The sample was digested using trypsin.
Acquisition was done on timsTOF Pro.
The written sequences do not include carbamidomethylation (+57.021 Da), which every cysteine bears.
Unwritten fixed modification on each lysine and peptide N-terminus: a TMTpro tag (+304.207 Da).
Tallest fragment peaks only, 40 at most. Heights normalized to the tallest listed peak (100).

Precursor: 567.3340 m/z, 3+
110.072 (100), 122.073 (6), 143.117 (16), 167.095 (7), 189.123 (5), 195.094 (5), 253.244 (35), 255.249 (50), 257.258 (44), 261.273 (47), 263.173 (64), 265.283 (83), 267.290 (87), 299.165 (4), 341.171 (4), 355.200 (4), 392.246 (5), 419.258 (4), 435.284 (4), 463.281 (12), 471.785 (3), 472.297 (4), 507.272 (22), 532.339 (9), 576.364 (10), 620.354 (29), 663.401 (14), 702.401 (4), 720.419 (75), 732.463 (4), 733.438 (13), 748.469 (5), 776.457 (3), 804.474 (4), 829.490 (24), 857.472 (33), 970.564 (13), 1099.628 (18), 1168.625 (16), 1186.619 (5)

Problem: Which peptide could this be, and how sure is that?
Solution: SALSGHLESVILGL
Estimated confidence: 99%
Runners-up: n/a

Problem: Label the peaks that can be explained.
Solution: 110.07: immonium H, 189.12: y2, 392.25: b1, 435.28: a2, 463.28: b2, 576.36: b3, 663.40: b4, 702.40: b5-18, 720.42: b5, 857.47: b6, 970.56: b7, 1099.63: b8, 1168.63: b9-18, 1186.62: b9

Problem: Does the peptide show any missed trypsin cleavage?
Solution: None were missed.

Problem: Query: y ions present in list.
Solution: y2.

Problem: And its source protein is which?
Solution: Annexin (Anxa2, A0A8C2QG32), residues 89 to 102 (other genes whose proteins hold it: 1).

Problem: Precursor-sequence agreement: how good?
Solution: Against the calculated m/z of 567.3353, the error is -2.3 ppm.